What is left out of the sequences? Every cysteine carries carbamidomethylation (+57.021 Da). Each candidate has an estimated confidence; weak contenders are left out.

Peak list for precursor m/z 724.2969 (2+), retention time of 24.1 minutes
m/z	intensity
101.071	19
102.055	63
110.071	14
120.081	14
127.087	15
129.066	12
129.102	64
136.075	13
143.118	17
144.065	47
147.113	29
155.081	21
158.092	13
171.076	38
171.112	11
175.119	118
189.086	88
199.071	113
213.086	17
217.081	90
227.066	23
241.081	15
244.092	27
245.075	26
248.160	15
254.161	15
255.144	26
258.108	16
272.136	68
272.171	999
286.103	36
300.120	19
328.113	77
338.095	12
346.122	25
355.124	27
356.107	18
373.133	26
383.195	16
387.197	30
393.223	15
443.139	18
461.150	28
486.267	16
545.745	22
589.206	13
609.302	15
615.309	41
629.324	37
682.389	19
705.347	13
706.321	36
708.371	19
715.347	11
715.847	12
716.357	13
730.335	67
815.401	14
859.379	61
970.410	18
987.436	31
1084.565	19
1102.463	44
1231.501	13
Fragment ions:
* 101.071 = immonium Q
* 102.055 = immonium E
* 158.092 = y1-NH3
* 175.119 = y1
* 189.086 = a2
* 199.071 = b2-H2O
* 213.086 = internal DP
* 217.081 = b2
* 227.066 = internal ED-H2O
* 244.092 = internal DQ
* 245.075 = internal ED
* 254.161 = y2-H2O
* 255.144 = y2-NH3
* 258.108 = internal QE
* 272.171 = y2
* 328.113 = b3-H2O
* 346.122 = b3
* 355.124 = internal EDQ-H2O
* 373.133 = internal EDQ
* 387.197 = y3
* 443.139 = b4-H2O
* 461.150 = b4
* 486.267 = y4
* 589.206 = b5
* 615.309 = y5
* 730.335 = y6
* 859.379 = y7
* 970.410 = y8-NH3
* 987.436 = y8
* 1102.463 = y9
* 1231.501 = y10
Match: DTEDQEDQ[Deamidated]VDPR [99%]
Mods: deamidation on Q8
Molecular formula: C56H86N16O29
Calculated monoisotopic mass: 1446.5747 Da
Matched intensity: 75%
Cleavages seen: 10 of 11
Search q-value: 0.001
Organism: Homo sapiens
Measured neutral mass: 1446.579 Da

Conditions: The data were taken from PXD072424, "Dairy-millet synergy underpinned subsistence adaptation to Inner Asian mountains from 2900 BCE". The biological source of the sample is Homo sapiens. The enzyme used for digestion was trypsin. Which instrument? Q Exactive HF.